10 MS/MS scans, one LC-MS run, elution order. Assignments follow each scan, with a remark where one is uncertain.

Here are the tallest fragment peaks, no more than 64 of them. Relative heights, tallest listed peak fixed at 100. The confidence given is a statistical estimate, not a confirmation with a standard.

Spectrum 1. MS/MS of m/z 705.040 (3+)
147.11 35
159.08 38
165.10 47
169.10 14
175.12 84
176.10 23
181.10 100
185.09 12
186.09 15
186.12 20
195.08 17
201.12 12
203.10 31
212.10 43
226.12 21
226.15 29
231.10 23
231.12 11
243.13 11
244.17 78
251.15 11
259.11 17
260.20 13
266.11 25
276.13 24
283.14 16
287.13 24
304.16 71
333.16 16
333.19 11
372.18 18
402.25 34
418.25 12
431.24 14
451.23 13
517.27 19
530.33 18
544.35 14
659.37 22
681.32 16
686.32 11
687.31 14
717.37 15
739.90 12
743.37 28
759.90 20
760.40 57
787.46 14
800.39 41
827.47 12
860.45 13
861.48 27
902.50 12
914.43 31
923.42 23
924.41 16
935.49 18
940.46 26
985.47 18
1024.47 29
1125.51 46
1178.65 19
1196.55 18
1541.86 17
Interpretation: TGQPMIH[+57.0215]IYLDKETGKPK (prob. 0.35) or TGQPM[+57.0215]IHIYLDKETGKPK (prob. 0.15) or [+57.0215]-TGQPMIHIYLDKETGKPK (prob. 0.05)
Labelled peaks, assuming the first: y1 at 147.11, y2 at 244.17, y5 at 530.33, y6 at 659.37, y7 at 787.46, y8 at 902.50, y10 at 1178.65, b2 at 159.08, b3 at 287.13, b8 at 935.49, y2-H2O at 226.15

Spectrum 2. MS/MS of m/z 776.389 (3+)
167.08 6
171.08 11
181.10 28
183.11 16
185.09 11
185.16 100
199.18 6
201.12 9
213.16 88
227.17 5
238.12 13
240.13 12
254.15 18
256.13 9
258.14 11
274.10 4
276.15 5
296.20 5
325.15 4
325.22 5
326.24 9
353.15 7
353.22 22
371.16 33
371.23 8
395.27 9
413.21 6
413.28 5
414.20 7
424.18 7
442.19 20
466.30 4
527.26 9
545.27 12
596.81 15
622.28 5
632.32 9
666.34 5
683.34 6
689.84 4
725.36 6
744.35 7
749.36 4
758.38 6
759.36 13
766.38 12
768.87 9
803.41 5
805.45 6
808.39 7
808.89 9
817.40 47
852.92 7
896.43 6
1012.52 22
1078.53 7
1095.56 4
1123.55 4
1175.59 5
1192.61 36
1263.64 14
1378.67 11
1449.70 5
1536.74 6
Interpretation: LEVNM[+15.9949]QAMKAQFERDLQTR with an M+3 precursor (prob. 0.25) or LEVNMQAM[+15.9949]KAQFERDLQTR with an M+3 precursor (prob. 0.10)
Labelled peaks, assuming the first: y5 at 632.32, y9 at 1192.61, y9 2+ at 596.81, y10 at 1263.64, b13 at 1536.74, b13 2+ at 768.87, y9-NH3 at 1175.59, y14-NH3 2+ at 852.92, b11-NH3 2+ at 622.28

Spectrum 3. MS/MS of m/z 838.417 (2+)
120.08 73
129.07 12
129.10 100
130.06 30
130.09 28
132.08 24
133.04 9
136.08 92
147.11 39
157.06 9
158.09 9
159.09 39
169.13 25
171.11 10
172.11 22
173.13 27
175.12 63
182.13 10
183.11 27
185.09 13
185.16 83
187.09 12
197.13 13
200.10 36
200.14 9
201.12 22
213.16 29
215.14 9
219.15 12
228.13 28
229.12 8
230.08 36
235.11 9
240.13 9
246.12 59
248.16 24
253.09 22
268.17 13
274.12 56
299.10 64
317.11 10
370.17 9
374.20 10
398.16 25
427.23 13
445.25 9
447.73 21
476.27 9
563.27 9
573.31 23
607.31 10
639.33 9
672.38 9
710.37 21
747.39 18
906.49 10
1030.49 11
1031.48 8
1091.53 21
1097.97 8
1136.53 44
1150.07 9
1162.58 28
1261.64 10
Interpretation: [+57.0215]-AALNLPEAASYDEVR (prob. 0.35)
Labelled peaks: y1 at 175.12, y10 at 1136.53, b1 at 129.07, b2 at 200.10, b4 at 427.23, y1-NH3 at 158.09, a2 at 172.11, Y immonium at 136.08

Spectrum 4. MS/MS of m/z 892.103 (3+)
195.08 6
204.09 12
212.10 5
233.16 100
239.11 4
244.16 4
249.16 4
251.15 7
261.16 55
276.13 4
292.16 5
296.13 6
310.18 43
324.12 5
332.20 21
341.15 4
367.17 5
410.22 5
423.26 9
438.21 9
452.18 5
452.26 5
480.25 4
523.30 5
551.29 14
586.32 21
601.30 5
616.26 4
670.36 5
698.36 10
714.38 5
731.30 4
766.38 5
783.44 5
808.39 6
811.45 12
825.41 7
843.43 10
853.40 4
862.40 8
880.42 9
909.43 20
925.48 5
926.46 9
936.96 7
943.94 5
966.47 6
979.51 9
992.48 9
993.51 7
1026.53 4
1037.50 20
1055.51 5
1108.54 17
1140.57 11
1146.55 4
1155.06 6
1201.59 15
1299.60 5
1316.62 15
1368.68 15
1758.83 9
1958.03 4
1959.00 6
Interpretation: NTLHLQM[+15.9949]NSLRAEDTAVYYC[+57.0215]KK with an M+3 precursor (prob. 0.30)
Labelled peaks: y15 2+ at 909.43, b9 at 1055.51, b12 2+ at 698.36, b18 2+ at 1037.50, y14-H2O 2+ at 843.43, b15-NH3 2+ at 862.40

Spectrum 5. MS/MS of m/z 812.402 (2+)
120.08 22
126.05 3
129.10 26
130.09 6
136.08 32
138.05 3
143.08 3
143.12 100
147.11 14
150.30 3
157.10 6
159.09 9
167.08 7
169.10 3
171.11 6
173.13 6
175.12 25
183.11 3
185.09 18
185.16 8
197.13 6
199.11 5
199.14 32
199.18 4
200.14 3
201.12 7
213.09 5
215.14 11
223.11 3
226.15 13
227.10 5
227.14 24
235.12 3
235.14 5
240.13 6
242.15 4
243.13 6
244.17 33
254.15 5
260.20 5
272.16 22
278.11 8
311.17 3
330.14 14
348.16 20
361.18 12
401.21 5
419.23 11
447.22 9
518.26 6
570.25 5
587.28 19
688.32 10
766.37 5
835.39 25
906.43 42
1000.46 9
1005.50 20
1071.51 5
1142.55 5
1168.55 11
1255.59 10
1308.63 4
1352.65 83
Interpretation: [+57.0215]-ITPSYVAFTPEGER (prob. 0.85)
Bond coverage: 11 of 13 | Organism: Homo sapiens
Labelled peaks: y1 at 175.12, y3 at 361.18, y5 at 587.28, y6 at 688.32, y7 at 835.39, y8 at 906.43, y9 at 1005.50, y10 at 1168.55, y11 at 1255.59, y12 at 1352.65, b1 at 171.11, b2 at 272.16, y5-NH3 at 570.25, b2-H2O at 254.15, a1 at 143.12, a2 at 244.17, PS-CO internal at 157.10, PS-H2O internal at 167.08, PS internal at 185.09, TP internal at 199.11, PE internal at 227.10, PSY-H2O internal at 330.14, PSY internal at 348.16, VAFT internal at 419.23, PSYV internal at 447.22, PSYVA internal at 518.26, F immonium at 120.08, Y immonium at 136.08

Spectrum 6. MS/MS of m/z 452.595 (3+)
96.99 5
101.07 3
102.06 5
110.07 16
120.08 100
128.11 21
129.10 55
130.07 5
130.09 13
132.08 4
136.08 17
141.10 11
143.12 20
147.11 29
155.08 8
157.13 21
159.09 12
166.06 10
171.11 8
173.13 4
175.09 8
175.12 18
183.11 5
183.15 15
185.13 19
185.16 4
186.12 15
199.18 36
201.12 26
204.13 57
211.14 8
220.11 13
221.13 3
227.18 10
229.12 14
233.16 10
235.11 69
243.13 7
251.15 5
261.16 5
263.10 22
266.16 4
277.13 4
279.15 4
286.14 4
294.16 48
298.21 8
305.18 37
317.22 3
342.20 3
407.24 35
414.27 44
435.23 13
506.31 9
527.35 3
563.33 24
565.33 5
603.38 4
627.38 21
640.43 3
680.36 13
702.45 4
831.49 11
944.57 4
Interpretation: [+57.0215]-VHLVGIDIFTGK (prob. 0.65) or VH[+57.0215]LVGIDIFTGK (prob. 0.10)
Labelled peaks, assuming the first: y1 at 147.11, y2 at 204.13, y3 at 305.18, y5 at 565.33, y6 at 680.36, b2 at 294.16, b3 at 407.24, b4 at 506.31, b5 at 563.33, y1-NH3 at 130.09, y2-H2O at 186.12, a1 at 129.10, a2 at 266.16, GI-CO internal at 143.12, GI internal at 171.11, ID-CO internal at 201.12, ID internal at 229.12, IF-CO internal at 233.16, HL internal at 251.15, IF internal at 261.16, GID internal at 286.14, IDI internal at 342.20, H immonium at 110.07, F immonium at 120.08

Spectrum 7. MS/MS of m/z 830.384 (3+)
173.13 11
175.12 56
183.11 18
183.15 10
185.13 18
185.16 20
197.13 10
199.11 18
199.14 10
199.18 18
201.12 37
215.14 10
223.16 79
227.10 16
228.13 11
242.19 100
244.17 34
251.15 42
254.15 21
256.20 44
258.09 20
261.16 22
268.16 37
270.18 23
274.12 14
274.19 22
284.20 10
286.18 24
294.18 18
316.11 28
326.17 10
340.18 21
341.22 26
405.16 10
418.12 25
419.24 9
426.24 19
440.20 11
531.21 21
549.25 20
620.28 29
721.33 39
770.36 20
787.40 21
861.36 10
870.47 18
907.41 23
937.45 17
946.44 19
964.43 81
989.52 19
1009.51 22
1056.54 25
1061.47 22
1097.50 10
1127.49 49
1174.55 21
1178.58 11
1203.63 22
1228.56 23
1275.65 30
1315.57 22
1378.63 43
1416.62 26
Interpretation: [+57.0215]-LVSSPC[+57.0215]C[+57.0215]IVTSTYGWTANMER (prob. 0.65)
Labelled peaks: y1 at 175.12, y4 at 549.25, y5 at 620.28, y6 at 721.33, y7 at 907.41, y8 at 964.43, y9 at 1127.49, y11 at 1315.57, y12 at 1416.62, b2 at 270.18, b7 at 861.36, b10 at 1174.55, b4-H2O at 426.24, a2 at 242.19, PC[+57.0215]C[+57.0215] internal at 418.12, PC[+57.0215]C[+57.0215]I internal at 531.21

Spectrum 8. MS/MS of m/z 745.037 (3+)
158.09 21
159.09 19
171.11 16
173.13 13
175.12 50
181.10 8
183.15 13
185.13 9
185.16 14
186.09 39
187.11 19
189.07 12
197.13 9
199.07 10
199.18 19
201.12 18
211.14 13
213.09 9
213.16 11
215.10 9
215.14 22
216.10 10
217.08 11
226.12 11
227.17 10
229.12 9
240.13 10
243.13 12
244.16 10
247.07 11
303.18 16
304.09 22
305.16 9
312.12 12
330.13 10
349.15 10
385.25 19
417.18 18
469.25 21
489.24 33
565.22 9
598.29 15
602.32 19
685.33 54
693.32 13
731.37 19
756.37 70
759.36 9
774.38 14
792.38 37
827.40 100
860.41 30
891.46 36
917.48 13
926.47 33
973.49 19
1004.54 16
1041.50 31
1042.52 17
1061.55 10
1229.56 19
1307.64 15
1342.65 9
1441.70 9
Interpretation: [+57.0215]-AGYTDKVVIGMDVAASEFFR (prob. 0.75)
Labelled peaks: y1 at 175.12, y3 at 469.25, y4 at 598.29, y5 at 685.33, y6 at 756.37, y7 at 827.40, y8 at 926.47, y9 at 1041.50, y11 at 1229.56, y12 at 1342.65, y13 at 1441.70, b2 at 186.09, b3 at 349.15, b5 at 565.22, b6 at 693.32, b7 at 792.38, b8 at 891.46, b9 at 1004.54, b12 at 1307.64, y2-NH3 at 305.16, b7-H2O at 774.38, a2 at 158.09, IG internal at 171.11, VI-CO internal at 185.16, DV-CO internal at 187.11, GM internal at 189.07, TD-H2O internal at 199.07, VI internal at 213.16, DV internal at 215.10, TD internal at 217.08, MD internal at 247.07, GMD internal at 304.09, IGMD internal at 417.18

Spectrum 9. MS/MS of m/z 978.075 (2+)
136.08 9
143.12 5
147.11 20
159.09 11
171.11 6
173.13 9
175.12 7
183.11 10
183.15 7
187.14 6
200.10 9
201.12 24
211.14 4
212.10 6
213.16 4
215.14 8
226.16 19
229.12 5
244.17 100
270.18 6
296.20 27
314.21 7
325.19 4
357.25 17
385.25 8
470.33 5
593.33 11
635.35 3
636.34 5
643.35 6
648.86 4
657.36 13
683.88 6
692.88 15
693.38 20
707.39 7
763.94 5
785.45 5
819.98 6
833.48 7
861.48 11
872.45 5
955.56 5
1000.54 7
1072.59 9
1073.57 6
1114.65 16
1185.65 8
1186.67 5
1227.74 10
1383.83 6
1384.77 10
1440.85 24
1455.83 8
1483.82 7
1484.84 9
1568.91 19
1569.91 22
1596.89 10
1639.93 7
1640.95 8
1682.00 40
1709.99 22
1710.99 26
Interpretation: SLLAWQSLRRDVQLIR with an M+1 precursor (prob. 0.65)
Labelled peaks: y1 at 175.12, y11 at 1383.83, y12 at 1569.91, y12 2+ at 785.45, y13 at 1640.95, b2 at 201.12, b3 at 314.21, b4 at 385.25, b2-H2O at 183.11, b3-H2O at 296.20, a2 at 173.13, a4 at 357.25, W immonium at 159.09

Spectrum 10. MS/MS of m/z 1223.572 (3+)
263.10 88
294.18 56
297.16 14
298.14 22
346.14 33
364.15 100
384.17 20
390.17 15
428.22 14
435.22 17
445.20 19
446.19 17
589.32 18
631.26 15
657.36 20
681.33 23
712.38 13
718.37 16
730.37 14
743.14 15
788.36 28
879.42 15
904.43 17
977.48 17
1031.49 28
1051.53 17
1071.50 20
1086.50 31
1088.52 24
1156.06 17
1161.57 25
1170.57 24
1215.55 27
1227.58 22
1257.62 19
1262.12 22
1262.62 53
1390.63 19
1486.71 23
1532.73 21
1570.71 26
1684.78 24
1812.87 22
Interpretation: MGANSLERMGPAMGPALGAGIERMGLAM[+15.9949]GGGGGASFDR with an M+2 precursor (prob. 0.30) or MGANSLERMGPAMGPALGAGIERM[+15.9949]GLAMGGGGGASFDR with an M+2 precursor (prob. 0.15) or MGANSLERMGPAM[+15.9949]GPALGAGIERMGLAMGGGGGASFDR with an M+2 precursor (prob. 0.05)
Labelled peaks, assuming the first: y5 2+ at 298.14, y27 2+ at 1262.12, b12 at 1215.55, b17 at 1684.78, b19 at 1812.87, y27 2+ M+1 at 1262.62

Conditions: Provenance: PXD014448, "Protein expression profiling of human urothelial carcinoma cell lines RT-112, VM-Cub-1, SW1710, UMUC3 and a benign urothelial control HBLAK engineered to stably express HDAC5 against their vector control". Sample species: Homo sapiens. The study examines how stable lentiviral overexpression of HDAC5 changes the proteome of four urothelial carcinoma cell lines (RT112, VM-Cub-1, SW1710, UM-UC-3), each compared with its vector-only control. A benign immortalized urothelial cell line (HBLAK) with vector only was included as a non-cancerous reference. Experimental condition: strain: UM-UC-3; material: cultured cells; genotype: HDAC5 overexpression (lentiviral); health: urothelial carcinoma; medium: DMEM GlutaMAX with 10% fetal calf serum. Digested with trypsin. The fragmentation method was HCD, and the measurements were made on Q Exactive.